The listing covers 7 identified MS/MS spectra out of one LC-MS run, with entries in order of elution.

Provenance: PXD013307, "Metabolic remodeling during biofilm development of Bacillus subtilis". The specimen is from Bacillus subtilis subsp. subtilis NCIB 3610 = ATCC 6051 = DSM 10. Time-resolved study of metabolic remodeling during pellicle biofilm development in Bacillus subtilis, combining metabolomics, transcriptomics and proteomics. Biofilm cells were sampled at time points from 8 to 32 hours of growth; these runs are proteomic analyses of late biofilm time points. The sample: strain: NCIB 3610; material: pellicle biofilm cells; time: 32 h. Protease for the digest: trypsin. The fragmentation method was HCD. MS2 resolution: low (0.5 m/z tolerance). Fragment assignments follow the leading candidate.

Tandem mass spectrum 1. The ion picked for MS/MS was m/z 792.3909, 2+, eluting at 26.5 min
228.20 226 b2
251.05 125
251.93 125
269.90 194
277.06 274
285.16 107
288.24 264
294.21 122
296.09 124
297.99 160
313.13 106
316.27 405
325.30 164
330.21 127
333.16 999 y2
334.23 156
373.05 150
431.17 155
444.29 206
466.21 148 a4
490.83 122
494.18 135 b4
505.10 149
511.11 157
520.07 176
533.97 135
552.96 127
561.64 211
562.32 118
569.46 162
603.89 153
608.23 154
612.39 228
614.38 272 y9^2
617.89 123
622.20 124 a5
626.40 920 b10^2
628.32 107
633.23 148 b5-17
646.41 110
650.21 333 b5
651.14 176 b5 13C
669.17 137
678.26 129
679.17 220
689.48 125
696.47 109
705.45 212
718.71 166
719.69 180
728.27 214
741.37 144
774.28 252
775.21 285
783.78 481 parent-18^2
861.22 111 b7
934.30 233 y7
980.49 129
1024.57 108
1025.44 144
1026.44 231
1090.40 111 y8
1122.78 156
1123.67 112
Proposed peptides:
1. LNEHRPNFNEWK (0.99)
Modified residues: none | Formula: C71H102N22O20 | Matched intensity: 35% | Bonds covered: 6 of 11 | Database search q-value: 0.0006 | Protein match: Uncharacterized protein YqgT (yqgT, P54497) | Protein's organism: Bacillus subtilis | Measured neutral mass: 1582.767 Da | Residues the ladder does not order: L1-N2, P6-N7, F8-E10, W11-K12

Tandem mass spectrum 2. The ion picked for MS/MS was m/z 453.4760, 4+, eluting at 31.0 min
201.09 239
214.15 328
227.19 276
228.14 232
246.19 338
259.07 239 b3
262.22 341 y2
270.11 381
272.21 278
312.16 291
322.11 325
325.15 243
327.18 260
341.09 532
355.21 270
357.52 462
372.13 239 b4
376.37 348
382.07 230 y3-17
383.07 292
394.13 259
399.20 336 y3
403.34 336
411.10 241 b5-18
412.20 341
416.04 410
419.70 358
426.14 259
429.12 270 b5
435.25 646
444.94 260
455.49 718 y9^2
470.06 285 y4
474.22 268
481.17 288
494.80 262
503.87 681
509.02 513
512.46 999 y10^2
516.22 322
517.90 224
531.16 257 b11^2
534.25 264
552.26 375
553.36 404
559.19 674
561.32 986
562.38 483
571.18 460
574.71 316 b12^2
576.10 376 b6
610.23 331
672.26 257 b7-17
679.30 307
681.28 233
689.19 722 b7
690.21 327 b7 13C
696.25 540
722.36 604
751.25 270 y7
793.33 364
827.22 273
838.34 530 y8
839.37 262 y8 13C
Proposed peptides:
1. SGNLGFIVNASSGHAHDK (0.99)
Modified residues: none | Formula: C77H119N25O26 | Matched intensity: 30% | Bonds covered: 13 of 17 | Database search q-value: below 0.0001 | Protein match: Uncharacterized protein YdhF (ydhF, O05497) | Protein's organism: Bacillus subtilis | Measured neutral mass: 1809.875 Da | Residues the ladder does not order: S1-N3, G13-H14, D17-K18

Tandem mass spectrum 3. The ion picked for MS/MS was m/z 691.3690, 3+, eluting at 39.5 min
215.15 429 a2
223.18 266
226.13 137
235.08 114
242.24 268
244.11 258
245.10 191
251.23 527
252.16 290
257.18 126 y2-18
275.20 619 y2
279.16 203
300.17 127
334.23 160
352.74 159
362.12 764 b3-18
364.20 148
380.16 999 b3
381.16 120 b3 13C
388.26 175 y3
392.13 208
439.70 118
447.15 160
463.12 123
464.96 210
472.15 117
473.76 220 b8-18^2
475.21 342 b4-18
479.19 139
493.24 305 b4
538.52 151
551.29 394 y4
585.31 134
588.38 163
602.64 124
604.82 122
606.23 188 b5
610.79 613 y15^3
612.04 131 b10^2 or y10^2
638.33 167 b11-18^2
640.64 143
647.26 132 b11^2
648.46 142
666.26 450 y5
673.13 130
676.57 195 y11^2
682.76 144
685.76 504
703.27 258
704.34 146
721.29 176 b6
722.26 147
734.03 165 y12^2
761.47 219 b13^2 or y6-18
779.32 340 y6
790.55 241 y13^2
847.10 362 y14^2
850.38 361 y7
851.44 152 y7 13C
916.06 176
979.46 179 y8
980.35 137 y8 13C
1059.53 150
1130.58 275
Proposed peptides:
1. ELHLLDKDEEAIDYLKK (0.99)
Modified residues: none | Formula: C93H150N22O31 | Matched intensity: 56% | Bonds covered: 12 of 16 | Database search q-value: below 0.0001 | Protein match: SPbeta prophage-derived glycosyltransferase SunS (sunS, O31986) | Protein's organism: Bacillus subtilis | Measured neutral mass: 2071.085 Da | Residues the ladder does not order: E1-L2, K7-E9

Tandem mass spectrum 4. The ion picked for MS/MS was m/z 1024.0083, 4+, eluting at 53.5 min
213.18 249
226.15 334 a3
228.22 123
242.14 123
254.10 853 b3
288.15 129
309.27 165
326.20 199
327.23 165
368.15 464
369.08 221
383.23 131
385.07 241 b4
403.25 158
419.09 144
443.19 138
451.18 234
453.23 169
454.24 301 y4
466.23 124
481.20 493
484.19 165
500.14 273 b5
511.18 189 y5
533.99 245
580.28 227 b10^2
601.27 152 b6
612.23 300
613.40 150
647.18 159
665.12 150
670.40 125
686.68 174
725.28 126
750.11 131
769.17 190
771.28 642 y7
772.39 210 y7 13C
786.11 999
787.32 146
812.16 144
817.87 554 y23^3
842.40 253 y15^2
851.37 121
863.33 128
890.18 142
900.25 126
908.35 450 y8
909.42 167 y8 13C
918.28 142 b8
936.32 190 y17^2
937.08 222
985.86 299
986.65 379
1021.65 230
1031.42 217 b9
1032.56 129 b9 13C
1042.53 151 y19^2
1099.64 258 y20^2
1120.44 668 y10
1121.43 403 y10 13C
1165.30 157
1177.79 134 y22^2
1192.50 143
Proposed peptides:
1. GPVMDTWMIKPDISAPGVNIVSTIPTHDPDHPYGYGSK (0.90)
Modified residues: none | Formula: C184H278N46O56S2 | Matched intensity: 45% | Bonds covered: 18 of 37 | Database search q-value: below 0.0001 | Protein match: Minor extracellular protease Vpr (vpr, P29141) | Protein's organism: Bacillus subtilis | Measured neutral mass: 4092.004 Da | Residues the ladder does not order: G1-V3, W7-M8, P11-A15, G17-V18, I20-V21, S22-T23, I24-D28, P29-D30, P32-Y33, Y35-K38

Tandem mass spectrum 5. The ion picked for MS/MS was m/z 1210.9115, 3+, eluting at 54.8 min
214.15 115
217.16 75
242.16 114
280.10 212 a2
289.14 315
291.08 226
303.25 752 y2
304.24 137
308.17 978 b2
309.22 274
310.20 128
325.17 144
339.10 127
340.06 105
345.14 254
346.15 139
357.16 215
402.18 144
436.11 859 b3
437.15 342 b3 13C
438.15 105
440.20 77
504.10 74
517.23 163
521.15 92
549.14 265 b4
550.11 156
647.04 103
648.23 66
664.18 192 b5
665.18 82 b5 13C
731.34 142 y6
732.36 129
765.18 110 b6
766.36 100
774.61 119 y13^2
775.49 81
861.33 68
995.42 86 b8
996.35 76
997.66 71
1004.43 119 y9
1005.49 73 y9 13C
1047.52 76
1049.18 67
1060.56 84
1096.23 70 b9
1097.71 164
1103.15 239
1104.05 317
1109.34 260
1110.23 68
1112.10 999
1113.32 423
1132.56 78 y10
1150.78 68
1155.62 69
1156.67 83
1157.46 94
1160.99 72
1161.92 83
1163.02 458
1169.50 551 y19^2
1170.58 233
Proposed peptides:
1. FC[Carbamidomethyl]QLDTMVTVVDANRFWHDYQSGESLLDRK (0.90)
Modified residues: carbamidomethylation on C2 | Formula: C159H240N44O50S2 | Matched intensity: 39% | Bonds covered: 13 of 29 | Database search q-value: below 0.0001 | Protein match: Zinc chaperone YciC (yciC, P94400) | Protein's organism: Bacillus subtilis | Measured neutral mass: 3629.713 Da | Residues the ladder does not order: F1-C2, M7-V8, D12-W17, H18-Y20, S22-E24, S25-D28, R29-K30

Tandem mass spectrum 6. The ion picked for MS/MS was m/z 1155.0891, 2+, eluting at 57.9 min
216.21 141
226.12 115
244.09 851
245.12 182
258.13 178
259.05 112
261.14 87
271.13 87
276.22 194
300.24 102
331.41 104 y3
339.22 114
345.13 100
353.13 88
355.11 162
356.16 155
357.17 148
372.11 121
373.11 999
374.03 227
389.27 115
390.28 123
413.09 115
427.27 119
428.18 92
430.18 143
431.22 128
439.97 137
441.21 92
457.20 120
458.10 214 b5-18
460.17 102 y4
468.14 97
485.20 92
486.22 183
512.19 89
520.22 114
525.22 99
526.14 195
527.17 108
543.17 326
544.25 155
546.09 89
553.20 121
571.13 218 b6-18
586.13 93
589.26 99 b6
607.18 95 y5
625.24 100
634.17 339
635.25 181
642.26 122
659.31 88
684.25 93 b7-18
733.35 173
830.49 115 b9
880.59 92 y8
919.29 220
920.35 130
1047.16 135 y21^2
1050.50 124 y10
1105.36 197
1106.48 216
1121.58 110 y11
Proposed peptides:
1. TDGTTILGADDKAGLAAMFEAIK (0.90)
Modified residues: none | Formula: C100H165N25O35S | Matched intensity: 14% | Bonds covered: 9 of 22 | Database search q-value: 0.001 | Protein match: Uncharacterized protein YqjE (yqjE, P54542) | Protein's organism: Bacillus subtilis | Measured neutral mass: 2308.164 Da | Residues the ladder does not order: T1-D2, G3-I6, L7-A9, D10-K12, G14-L15, A16-M18, A21-K23

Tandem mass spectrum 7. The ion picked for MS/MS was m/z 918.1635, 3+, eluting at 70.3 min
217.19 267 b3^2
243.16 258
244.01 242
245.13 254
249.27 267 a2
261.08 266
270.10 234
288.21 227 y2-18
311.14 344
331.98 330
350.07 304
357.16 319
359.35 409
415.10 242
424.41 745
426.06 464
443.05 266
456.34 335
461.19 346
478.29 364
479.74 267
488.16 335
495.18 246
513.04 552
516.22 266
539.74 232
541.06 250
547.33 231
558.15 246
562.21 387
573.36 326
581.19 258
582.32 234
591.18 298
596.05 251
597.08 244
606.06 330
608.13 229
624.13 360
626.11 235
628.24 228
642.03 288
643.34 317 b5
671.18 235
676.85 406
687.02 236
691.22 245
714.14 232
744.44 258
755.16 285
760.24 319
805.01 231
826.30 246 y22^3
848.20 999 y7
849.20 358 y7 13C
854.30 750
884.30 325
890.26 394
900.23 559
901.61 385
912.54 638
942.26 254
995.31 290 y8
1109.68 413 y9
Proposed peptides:
1. IYRLPLGVISSISPFNFPMNLSMR (0.90)
Modified residues: none | Formula: C127H202N32O32S2 | Matched intensity: 16% | Bonds covered: 6 of 23 | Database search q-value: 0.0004 | Protein match: Putative aldehyde dehydrogenase AldY (aldY, P94358) | Protein's organism: Bacillus subtilis | Measured neutral mass: 2751.469 Da | Residues the ladder does not order: I1-Y2, L4-P5, L6-F15, P18-R24